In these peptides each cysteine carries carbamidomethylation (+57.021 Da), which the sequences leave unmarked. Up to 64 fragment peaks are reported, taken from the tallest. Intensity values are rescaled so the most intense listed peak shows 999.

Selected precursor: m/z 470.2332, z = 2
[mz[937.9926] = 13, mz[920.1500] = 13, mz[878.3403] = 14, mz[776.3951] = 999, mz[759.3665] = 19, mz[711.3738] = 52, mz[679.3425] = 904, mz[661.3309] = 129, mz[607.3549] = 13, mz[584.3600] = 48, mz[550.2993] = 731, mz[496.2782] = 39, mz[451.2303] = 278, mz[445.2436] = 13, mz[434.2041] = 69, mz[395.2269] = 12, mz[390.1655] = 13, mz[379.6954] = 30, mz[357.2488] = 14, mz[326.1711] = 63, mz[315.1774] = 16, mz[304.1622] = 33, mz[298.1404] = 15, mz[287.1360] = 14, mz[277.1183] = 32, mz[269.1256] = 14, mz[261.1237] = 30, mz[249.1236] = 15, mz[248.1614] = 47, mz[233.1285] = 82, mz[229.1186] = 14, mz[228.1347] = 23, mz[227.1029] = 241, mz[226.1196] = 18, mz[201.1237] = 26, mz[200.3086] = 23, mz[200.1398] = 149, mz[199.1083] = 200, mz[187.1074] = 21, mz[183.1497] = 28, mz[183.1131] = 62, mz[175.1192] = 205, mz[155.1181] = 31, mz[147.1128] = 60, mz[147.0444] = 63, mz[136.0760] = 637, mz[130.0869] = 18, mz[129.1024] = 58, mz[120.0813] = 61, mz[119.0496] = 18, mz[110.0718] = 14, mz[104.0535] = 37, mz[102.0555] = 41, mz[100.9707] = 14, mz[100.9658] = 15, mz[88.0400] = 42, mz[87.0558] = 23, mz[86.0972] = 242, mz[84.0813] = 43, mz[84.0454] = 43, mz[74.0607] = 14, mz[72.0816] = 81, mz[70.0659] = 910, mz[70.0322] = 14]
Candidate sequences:
1) YPEVFER - 0.99
PTMs: none
Precursor mass error: +2.2 ppm
Explained intensity: 81%
Order taken from the database: none
Identified fragments: 776.3951 = y6; 70.0659 = imm(P); 679.3425 = y5; 550.2993 = y4; 136.0760 = imm(Y); 451.2303 = y3; 227.1029 = int(PE); 175.1192 = y1; 199.1083 = int(PE-CO); 661.3309 = y5-H2O; 233.1285 = a2; 72.0816 = imm(V); 434.2041 = y3-NH3; 326.1711 = int(PEV); 120.0813 = imm(F); 84.0454 = imm(E-H2O); 102.0555 = imm(E); 304.1622 = y2; 277.1183 = int(FE); 261.1237 = b2; 379.6954 = y6-H2O++; 201.1237 = int(EV-CO); 759.3665 = y6-NH3; 249.1236 = int(FE-CO); 287.1360 = y2-NH3; 229.1186 = int(EV); 390.1655 = b3

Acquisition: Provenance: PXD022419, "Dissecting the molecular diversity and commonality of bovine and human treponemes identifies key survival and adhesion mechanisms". The sample: organism: Treponema phagedenis; material: cell pellet. The digest was prepared with trypsin. Mass spectrometer: Q Exactive.